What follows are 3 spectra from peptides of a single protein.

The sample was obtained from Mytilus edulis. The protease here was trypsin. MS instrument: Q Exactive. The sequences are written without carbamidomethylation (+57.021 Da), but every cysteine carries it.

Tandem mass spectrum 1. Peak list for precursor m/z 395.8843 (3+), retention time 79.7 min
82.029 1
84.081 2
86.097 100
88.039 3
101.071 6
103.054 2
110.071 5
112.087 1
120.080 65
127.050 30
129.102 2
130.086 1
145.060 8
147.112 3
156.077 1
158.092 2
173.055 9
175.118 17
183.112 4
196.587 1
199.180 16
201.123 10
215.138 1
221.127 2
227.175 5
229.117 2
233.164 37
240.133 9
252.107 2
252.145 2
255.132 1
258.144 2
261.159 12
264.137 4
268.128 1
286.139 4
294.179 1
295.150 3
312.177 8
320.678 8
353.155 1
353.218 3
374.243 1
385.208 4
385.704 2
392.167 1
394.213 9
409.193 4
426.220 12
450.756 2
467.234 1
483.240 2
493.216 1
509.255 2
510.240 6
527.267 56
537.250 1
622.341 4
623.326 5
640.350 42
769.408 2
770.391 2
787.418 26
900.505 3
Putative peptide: GDLLFLTNHR
Probability: 99%
Fragment ions: 175.118: y1, 312.177: y2, 426.220: y3, 527.267: y4, 264.137: y4^2, 640.350: y5, 320.678: y5^2, 787.418: y6, 394.213: y6^2, 900.505: y7, 450.756: y7^2, 173.055: b2, 286.139: b3, 158.092: y1-NH3, 295.150: y2-NH3, 409.193: y3-NH3, 509.255: y4-H2O, 510.240: y4-NH3, 255.132: y4-H2O^2, 622.341: y5-H2O, 623.326: y5-NH3, 769.408: y6-H2O, 770.391: y6-NH3, 385.208: y6-H2O^2, 268.128: b3-H2O, 145.060: a2, 258.144: a3, 199.180: internal LL-CO, 201.123: internal DL-CO, 215.138: internal LT, 227.175: internal LL, 229.117: internal DL, 233.164: internal LF-CO, 252.107: internal NH, 261.159: internal LF, 353.155: internal TNH, 374.243: internal LLF, 86.097: imm(L/I), 88.039: imm(D), 110.071: imm(H), 112.087: imm(R-NH3), 120.080: imm(F)

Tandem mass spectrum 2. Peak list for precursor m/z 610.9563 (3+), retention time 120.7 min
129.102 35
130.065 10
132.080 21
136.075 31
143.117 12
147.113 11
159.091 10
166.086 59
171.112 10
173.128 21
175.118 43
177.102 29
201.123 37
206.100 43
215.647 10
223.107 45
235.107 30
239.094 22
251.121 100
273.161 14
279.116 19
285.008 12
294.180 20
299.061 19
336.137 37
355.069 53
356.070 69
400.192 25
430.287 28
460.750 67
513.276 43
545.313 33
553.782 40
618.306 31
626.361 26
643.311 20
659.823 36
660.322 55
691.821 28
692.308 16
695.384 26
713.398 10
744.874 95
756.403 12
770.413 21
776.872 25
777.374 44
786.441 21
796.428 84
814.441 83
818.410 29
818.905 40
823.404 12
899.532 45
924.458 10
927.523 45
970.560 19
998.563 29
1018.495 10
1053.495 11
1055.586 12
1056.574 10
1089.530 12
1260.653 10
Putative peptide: MFGLM[Oxidation]EADFLDDVRR
Probability: 99%
Fragment ions: 175.118: y1, 430.287: y3, 215.647: y3^2, 545.313: y4, 273.161: y4^2, 460.750: y7^2, 553.782: y9^2, 618.306: y10^2, 691.821: y11^2, 776.872: y13^2, 279.116: b2, 336.137: b3, 643.311: y5-NH3, 756.403: y6-NH3, 1018.495: y8-NH3, 1089.530: y9-NH3, 659.823: y11-CH4SO^2, 744.874: y13-CH4SO^2, 251.121: a2, 660.322: y11-CH4SO^2 iso1, 777.374: y13^2 iso1

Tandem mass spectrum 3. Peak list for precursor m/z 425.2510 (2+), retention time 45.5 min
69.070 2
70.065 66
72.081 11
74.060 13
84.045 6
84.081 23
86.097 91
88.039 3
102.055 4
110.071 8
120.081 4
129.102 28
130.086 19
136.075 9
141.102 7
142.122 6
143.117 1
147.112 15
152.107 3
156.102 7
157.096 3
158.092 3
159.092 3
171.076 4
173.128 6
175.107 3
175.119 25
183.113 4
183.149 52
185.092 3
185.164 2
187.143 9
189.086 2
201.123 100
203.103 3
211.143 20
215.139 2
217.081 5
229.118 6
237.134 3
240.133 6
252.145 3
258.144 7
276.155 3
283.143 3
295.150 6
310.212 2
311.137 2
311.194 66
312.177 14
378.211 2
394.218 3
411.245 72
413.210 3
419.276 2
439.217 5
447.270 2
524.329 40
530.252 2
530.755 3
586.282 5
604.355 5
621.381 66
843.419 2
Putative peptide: DIPIVHR
Probability: 99%
Fragment ions: 175.119: y1, 312.177: y2, 411.245: y3, 524.329: y4, 621.381: y5, 311.194: y5^2, 229.118: b2, 158.092: y1-NH3, 295.150: y2-NH3, 394.218: y3-NH3, 604.355: y5-NH3, 88.039: a1, 201.123: a2, 183.149: internal IP-CO, 211.143: internal IP, 237.134: internal VH, 310.212: internal PIV, 447.270: internal PIVH, 70.065: imm(P), 72.081: imm(V), 86.097: imm(L/I), 110.071: imm(H)

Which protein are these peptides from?
Signal peptidase complex catalytic subunit SEC11 (MEDL_33669, A0A8S3SJ12).

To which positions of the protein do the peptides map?
MFGLMEADFLDDVRR (1-15), GDLLFLTNHR (67-76), DIPIVHR (94-100).

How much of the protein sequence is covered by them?
Covered: 32 of 168 residues = 19%.